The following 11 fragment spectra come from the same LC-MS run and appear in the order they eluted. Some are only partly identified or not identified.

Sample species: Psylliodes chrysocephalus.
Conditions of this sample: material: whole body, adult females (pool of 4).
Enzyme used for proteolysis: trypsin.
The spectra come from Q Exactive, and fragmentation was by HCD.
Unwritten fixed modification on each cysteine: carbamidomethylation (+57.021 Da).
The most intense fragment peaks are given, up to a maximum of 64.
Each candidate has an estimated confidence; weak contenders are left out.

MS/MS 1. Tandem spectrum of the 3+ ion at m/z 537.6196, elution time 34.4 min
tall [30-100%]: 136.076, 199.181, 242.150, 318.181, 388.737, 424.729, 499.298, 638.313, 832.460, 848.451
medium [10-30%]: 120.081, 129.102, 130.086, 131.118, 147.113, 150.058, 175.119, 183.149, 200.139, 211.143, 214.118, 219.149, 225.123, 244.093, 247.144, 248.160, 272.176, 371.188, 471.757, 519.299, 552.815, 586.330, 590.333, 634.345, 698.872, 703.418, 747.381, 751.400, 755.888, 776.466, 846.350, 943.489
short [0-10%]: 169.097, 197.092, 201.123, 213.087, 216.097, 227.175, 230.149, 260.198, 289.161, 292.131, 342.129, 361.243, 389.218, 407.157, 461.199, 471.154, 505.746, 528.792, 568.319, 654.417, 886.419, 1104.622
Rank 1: VNEYYMRPPVLTK isolated at M+1, 99%
Explained peaks:
Imm-Y 136.076
y1 147.113
y2 248.160
y12++ 755.888
y1-H2O 129.102
y9++ 552.815
b2 214.118
y1-NH3 130.086
y10++ 634.345
y11++ 698.872
y12-NH3++ 747.381
y6 654.417
b2-NH3 197.092
y9 1104.622
y3 361.243
y2-H2O 230.149

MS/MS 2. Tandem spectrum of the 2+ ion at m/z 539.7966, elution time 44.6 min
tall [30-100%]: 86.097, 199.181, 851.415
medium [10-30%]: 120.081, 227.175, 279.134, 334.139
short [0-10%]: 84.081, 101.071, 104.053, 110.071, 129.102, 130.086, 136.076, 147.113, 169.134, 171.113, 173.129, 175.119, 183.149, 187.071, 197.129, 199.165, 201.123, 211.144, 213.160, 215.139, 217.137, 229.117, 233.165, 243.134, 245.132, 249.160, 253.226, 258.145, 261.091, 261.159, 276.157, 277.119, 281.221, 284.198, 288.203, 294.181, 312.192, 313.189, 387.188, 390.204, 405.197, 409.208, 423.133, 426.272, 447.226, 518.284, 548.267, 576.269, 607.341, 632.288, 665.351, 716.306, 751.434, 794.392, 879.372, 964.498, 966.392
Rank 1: LIGEFLEEK isolated at M+1, 99%
Explained peaks:
Imm-L/I 86.097
a2 199.181
y7 851.415
b2 227.175
Imm-F 120.081
int GEF 334.139
y1 147.113
y5 665.351
y1-H2O 129.102
int EF 277.119
y3 405.197
y8 964.498
int FL-CO 233.165
y2 276.157
y3-H2O 387.188
y2-H2O 258.145
int FL 261.159
y4 518.284
int IGEF 447.226
int LE 243.134
y1-NH3 130.086
int GE 187.071
Imm-K-NH3 84.081
int EFL 390.204
int LE-CO 215.139
b3 284.198
y6 794.392
int IG 171.113

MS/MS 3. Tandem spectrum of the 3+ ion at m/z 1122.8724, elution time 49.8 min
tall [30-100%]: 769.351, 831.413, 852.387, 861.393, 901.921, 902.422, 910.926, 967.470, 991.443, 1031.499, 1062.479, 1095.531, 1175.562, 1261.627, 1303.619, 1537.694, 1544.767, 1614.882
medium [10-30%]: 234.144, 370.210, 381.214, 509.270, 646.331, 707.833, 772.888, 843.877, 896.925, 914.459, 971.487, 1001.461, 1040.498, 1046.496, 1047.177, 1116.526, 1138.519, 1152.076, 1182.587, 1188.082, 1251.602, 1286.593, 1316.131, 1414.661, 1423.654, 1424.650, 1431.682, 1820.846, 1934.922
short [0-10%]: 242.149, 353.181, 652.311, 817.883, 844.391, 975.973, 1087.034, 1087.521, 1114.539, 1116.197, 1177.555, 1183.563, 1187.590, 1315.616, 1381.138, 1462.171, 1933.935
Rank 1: IDLTYEHEHLGDNPSVLQQIACGQHQFSK isolated at M+2, 99%
Explained peaks:
y9 1062.479
b16-NH3++ 902.422
b15-H2O++ 852.387
y10 1175.562
b16-H2O++ 901.921
y8 991.443
b19++ 1095.531
y11 1303.619
b16++ 910.926
y13 1544.767
b17++ 967.470
b13 1537.694
b15++ 861.393
b13++ 769.351
y7 831.413
b18++ 1031.499
y12 1431.682
parent-NH3+++ 1116.526
y5 646.331
y12-NH3 1414.661
y3 381.214
b12 13C 1424.650
b12 1423.654
y11-NH3 1286.593
y16++ 914.459
b9 1138.519
b20++ 1152.076
y12-NH3++ 707.833
b10 1251.602
y4 509.270
y2 234.144
b8 1001.461
y13++ 772.888
b21++ 13C 1188.082
y17++ 971.487
b17 13C 1934.922
b16 1820.846
y21++ 1182.587
int LQQ 370.210
b17 1933.935
parent-H2O+++ 1116.197
b14++ 817.883
b21++ 1187.590
int LQ 242.149
y11++ 652.311

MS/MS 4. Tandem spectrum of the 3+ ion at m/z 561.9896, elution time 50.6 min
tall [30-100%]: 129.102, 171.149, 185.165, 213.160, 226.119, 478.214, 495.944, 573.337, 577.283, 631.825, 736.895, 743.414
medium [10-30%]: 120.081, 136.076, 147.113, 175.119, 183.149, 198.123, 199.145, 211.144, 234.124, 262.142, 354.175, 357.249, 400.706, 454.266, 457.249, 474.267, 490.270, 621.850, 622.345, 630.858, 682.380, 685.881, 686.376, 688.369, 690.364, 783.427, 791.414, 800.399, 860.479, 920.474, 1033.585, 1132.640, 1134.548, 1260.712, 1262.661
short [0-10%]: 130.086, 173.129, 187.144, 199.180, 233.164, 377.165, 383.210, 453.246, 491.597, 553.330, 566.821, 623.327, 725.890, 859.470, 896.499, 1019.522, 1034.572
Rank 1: VVPQQVLN(-nh3)HLVGLER, 70%
Explained peaks:
y13+++ 495.944
a2 171.149
y13++ 743.414
y5 573.337
y4 474.267
y11-NH3++ 622.345
y12-NH3++ 686.376
b2 199.145
int PQQ 354.175
y9 1033.585
y1 175.119
y11++ 630.858
y11 1260.712
y4-NH3 457.249
y11-H2O++ 621.850
y12-H2O++ 685.881
b13-NH3++ 682.380
y10 1132.640
int VPQQ 453.246
y10++ 566.821

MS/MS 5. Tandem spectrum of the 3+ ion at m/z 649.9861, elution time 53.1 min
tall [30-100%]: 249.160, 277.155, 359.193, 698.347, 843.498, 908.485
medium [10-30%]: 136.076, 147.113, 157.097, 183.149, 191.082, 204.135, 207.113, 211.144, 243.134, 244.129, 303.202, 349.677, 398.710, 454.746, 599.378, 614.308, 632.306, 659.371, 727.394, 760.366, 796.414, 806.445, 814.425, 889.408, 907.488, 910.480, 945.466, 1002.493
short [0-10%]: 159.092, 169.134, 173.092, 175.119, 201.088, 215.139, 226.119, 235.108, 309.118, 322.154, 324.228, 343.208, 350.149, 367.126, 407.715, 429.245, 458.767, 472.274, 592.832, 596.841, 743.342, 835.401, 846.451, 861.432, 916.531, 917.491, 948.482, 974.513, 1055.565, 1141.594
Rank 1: CSRPIISMLEQCLPDK isolated at M+1, 99%
Explained peaks:
y3 359.193
b8 945.466
y7 889.408
b7 814.425
y6 760.366
b7-H2O 796.414
b5 614.308
b6 727.394
y5 632.306
y1 147.113
b7-H2O++ 398.710
y8 1002.493
y2-H2O 244.129
y4 472.274
b7++ 407.715
y6-NH3 743.342
int PII 324.228

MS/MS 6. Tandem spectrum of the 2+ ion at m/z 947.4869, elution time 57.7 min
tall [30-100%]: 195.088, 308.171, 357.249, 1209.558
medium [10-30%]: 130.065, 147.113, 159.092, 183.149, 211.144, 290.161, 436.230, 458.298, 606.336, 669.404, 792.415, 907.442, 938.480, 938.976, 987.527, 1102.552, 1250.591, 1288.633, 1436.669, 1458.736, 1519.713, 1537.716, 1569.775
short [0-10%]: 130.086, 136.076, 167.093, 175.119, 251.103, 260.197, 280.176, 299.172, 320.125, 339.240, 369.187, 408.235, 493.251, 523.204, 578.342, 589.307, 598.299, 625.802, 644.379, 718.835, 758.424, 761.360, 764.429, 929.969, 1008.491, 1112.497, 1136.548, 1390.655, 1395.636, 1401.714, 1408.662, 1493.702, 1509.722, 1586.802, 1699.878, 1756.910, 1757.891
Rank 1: HGIQGLWDTQNWTPLK, 99%
Explained peaks:
y3 357.249
b2 195.088
b3 308.171
parent-NH3++ 938.976
b13 1537.716
b6 606.336
b4 436.230
y10 1288.633
y4 458.298
y12 1458.736
parent-H2O++ 938.480
b3-H2O 290.161
y1 147.113
b8 907.442
y9 1102.552
y8 987.527
Imm-W 159.092
b13-H2O 1519.713
b12 1436.669
b7 792.415
b11 1250.591
int PL-CO 183.149
int PL 211.144
y13-NH3 1569.775
y15 1756.910
y13 1586.802
y2 260.197
b5 493.251
a6 578.342
b10 1136.548
y14 1699.878
y6 758.424
y1-NH3 130.086
y11 1401.714
y5 644.379
y3-H2O 339.240
b9 1008.491
int GIQ 299.172
a13 1509.722
a4 408.235
a2 167.093
b6-NH3 589.307
b12++ 718.835
b11++ 625.802
a3 280.176

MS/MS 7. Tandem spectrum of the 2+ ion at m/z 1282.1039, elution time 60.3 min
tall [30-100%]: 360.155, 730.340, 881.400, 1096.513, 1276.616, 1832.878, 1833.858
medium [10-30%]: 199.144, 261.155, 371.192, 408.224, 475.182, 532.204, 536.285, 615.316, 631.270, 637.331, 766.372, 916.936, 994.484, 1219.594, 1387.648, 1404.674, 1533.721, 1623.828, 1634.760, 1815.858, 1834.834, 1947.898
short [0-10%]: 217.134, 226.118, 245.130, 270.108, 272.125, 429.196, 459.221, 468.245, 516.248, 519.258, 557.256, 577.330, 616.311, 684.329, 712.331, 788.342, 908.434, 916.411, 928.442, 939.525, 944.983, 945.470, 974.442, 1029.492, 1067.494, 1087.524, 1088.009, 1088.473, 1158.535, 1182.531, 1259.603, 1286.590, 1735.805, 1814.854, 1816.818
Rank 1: VVGDPFDPTTEQGPQIDETQFNK isolated at M+1, 99%
Explained peaks:
int DPF 360.155
y16 1832.878
b7 730.340
y11 1276.616
y19++ 1096.513
y7 881.400
y16++ 916.936
b4 371.192
y10 1219.594
y3 408.224
y12-NH3 1387.648
y2 261.155
b2 199.144
y12 1404.674
y13 1533.721
y6 766.372
y5 637.331
b6 615.316
y14 1634.760
y4 536.285
y8 994.484
y17 1947.898
y16-H2O 13C 1815.858
int DPFD 475.182
int PTTEQ 557.256
b9 928.442
y16-H2O 1814.854
b7-H2O 712.331
b12 1286.590
int PF-CO 217.134
b11 1158.535
int VGD 272.125
int PF 245.130
y15 1735.805
b10 1029.492
b5 468.245
int PTTE 429.196
y17++ 974.442
y21++ 1182.531
y4-NH3 519.258
int GDP 270.108
int PQ 226.118

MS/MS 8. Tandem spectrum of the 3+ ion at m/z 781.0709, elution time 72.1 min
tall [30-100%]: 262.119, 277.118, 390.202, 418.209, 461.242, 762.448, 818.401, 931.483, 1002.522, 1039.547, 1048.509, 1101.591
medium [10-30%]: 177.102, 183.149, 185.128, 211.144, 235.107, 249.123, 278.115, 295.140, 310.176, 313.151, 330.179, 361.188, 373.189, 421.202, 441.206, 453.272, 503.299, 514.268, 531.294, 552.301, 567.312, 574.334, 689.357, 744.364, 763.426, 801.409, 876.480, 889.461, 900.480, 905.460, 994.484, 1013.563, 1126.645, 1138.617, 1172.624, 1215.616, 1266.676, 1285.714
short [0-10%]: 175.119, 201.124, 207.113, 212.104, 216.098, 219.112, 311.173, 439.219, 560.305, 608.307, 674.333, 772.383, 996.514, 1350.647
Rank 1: FSISQGQLFALVPFDREEQK isolated at M+2, 30% or FSISQGQ(deam)LFALVPFDREEQK isolated at M+1, 20%
The 1 Da shift has two readings: isotope or deamidation.
Explained peaks (top candidate):
y8 1048.509
y5 689.357
b3-H2O 330.179
b2 235.107
y17++ 996.514
a2 207.113

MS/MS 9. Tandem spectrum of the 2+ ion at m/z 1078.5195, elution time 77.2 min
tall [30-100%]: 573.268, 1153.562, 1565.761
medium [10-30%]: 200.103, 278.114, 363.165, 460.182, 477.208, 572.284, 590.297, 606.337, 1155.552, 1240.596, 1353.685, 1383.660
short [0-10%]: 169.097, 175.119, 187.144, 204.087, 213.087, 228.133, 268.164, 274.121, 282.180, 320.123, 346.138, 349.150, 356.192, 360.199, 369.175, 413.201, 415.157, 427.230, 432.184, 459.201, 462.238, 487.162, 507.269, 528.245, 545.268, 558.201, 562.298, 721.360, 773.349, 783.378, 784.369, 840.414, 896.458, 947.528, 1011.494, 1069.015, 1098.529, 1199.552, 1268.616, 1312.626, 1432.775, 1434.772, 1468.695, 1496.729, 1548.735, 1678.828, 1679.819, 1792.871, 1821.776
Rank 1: QAYNLPDLSPTSFDVFANR isolated at M+1, 90%
Explained peaks:
y14 1565.761
b5-NH3 573.268
y10 1153.562
y11 1240.596
b4-NH3 460.182
int YN 278.114
b4 477.208
y12 1353.685
y5 606.337
b5-H2O 572.284
b3 363.165
b5 590.297
b2 200.103
y1 175.119
b4-H2O 459.201
int AYN 349.150
parent-H2O++ 1069.015
y4 507.269
y14++ 783.378
a5 562.298
int AYNL 462.238
int PD 213.087
y3 360.199
y16 1792.871
y6 721.360
y15 13C 1679.819
y14-NH3 1548.735
int PDLS 413.201
int NL 228.133
y15 1678.828
b3-NH3 346.138
y13 1468.695
b7-H2O 784.369

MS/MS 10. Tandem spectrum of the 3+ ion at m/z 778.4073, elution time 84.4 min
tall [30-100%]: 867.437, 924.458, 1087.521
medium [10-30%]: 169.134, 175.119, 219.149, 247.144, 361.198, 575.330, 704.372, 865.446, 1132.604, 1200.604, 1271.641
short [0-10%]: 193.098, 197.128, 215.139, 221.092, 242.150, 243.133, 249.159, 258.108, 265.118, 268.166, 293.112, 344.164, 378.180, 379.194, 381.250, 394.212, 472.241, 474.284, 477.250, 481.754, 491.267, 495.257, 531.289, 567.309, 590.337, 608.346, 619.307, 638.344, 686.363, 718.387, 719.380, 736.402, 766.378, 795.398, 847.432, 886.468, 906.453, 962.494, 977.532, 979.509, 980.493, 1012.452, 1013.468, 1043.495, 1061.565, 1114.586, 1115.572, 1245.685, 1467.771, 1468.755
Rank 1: VFFTLQEPVALYGYETIWR isolated at M+1, 99%
Explained peaks:
y7 924.458
y8 1087.521
y6 867.437
y5 704.372
y4 575.330
b7 865.446
a2 219.149
b2 247.144
y2 361.198
y10 1271.641
y9 1200.604
y1 175.119
b10 1132.604
int PV-CO 169.134
int PVA 268.166
y3 474.284
int YG-CO 193.098
y12 1467.771
int YG 221.092
int QE 258.108
b7-H2O 847.432
b9 1061.565
int PV 197.128
int TL 215.139
b6 736.402
b5-H2O 590.337
b4 495.257
b5 608.346
b4-H2O 477.250
b11 1245.685
b6-H2O 718.387
b8 962.494
int LQ 242.150
b3 394.212
int PVAL 381.250
y7-H2O 906.453
int TLQE 472.241
b10-NH3 1115.572
y5-H2O 686.363
b10-H2O 1114.586
int YE 293.112
b6-NH3 719.380
int YE-CO 265.118

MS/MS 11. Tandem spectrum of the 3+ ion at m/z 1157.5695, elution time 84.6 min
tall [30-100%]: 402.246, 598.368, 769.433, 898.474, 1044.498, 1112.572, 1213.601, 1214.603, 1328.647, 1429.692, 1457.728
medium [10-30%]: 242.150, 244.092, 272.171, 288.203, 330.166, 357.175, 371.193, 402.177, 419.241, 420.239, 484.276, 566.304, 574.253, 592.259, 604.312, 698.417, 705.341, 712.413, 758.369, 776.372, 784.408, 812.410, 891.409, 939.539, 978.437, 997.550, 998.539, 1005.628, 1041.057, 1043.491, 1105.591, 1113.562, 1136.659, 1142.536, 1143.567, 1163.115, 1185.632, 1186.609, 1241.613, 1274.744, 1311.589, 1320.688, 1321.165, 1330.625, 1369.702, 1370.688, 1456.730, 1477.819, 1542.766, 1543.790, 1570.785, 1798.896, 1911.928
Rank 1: TLDFDLADSYTSIQDLQLTSEDVEGNPVNLR isolated at M+2, 90%
Explained peaks:
y5 598.368
y7 769.433
y8 898.474
y13 1429.692
y12 1328.647
y10 1112.572
y3 402.246
y14 1542.766
b3 330.166
y9 997.550
y11 1241.613
y2 288.203
y6 712.413
b5 592.259
int QD 244.092
b8 891.409
int IQD 357.175
b6 705.341
b7-H2O 758.369
b5-H2O 574.253
int IQ 242.150
b9 978.437
b7 776.372
b12-H2O 1311.589